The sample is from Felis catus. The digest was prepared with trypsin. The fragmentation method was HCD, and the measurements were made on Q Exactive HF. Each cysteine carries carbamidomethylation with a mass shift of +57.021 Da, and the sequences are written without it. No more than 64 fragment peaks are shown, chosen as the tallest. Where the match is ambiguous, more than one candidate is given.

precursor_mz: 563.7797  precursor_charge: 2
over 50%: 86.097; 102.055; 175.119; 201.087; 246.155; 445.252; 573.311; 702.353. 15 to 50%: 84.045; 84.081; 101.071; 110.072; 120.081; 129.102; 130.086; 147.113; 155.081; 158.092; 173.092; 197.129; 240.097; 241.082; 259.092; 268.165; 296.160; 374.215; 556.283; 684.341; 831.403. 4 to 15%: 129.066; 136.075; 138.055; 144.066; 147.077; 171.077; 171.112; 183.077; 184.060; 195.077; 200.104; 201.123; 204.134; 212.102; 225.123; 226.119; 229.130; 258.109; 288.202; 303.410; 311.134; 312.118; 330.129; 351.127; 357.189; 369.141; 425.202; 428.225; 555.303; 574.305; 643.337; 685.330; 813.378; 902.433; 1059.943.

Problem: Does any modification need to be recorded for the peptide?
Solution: Modified: yes (cyclisation to pyroglutamate on the N-terminus).

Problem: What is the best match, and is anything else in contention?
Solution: [Gln->pyro-Glu]-QLAEEQAQAR
Probability correct: 0.99

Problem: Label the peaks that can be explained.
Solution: 84.045 a1, 86.097 L/I immonium, 101.071 Q immonium, 102.055 E immonium, 158.092 y1-NH3, 173.092 internal AE-CO, 175.119 y1, 183.077 internal AE-H2O, 197.129 a2, 200.104 internal QA, 201.087 internal AE, 225.123 b2, 229.130 y2-NH3, 240.097 internal EQ-H2O, 241.082 internal EE-H2O, 246.155 y2, 258.109 internal EQ, 259.092 internal EE, 268.165 a3, 296.160 b3, 312.118 internal AEE-H2O, 330.129 internal AEE, 357.189 y3-NH3, 374.215 y3, 425.202 b4, 428.225 y4-NH3, 445.252 y4, 556.283 y5-NH3, 573.311 y5, 684.341 y6-H2O, 685.330 y6-NH3, 702.353 y6, 813.378 y7-H2O, 831.403 y7, 902.433 y8

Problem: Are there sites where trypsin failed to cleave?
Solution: No missed cleavages.

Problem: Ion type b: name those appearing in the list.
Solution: b2, b3 and b4.

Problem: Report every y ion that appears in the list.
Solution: y1, y2, y3, y4, y5, y6, y7 and y8.